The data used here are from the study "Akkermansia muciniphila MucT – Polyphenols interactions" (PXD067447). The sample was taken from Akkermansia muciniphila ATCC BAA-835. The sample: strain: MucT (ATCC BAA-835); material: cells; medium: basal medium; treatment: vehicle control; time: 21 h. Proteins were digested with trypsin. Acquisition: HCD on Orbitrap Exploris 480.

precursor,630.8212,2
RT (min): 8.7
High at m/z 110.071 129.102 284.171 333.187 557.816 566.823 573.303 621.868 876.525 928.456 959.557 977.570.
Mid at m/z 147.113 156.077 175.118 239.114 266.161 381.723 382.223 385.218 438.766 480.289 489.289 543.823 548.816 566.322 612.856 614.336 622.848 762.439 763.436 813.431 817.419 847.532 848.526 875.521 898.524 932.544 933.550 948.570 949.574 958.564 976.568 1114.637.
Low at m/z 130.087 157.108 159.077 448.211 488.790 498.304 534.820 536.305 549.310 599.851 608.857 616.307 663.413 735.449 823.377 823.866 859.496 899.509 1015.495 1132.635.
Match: DATRQQLDSAR (very likely, 90%)
Error: +4.8 ppm; Intensity explained: 15%; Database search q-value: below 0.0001; Protein's organism: Akkermansia muciniphila
Fragment matches: y10(2+) at 573.30 | y3 at 333.19 | b8 at 928.46 | y1 at 175.12 | b7 at 813.43 | y7 at 817.42 | y1-H2O at 157.11 | a2 at 159.08 | b9 at 1015.50 | y4 at 448.21